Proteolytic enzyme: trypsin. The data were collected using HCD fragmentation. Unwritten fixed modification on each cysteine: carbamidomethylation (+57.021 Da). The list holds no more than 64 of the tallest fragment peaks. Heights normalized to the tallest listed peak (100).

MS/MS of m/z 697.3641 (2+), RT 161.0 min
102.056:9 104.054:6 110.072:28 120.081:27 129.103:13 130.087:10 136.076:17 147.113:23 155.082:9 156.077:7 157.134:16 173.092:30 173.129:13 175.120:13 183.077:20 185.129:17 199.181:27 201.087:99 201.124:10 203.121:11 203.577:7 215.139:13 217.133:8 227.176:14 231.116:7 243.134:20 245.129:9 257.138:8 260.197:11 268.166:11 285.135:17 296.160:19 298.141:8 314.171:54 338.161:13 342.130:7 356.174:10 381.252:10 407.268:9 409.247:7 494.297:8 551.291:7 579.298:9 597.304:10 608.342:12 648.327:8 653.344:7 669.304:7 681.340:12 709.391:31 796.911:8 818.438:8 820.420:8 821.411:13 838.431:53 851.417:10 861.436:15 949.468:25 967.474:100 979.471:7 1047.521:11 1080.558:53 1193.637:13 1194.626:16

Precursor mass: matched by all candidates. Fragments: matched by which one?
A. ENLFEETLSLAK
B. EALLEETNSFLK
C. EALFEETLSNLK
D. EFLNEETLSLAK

Option B. Per candidate, the matched b and y ions number 1 for A, 12 for B, 6 for C and 1 for D.

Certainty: confident
Fragment matches:
147.11  y1
260.20  y2
407.27  y3
494.30  y4
608.34  y5
709.39  y6
838.43  y7
967.47  y8
1080.56  y9
1193.64  y10
201.09  b2
314.17  b3
129.10  y1-H2O
130.09  y1-NH3
820.42  y7-H2O
821.41  y7-NH3
949.47  y8-H2O
183.08  b2-H2O
296.16  b3-H2O
409.25  b4-H2O
102.06  a1
173.09  a2
157.13  int(AL-CO)
185.13  int(AL)
199.18  int(LL-CO)
215.14  int(LE-CO)
227.18  int(LL)
243.13  int(LE)
120.08  imm. F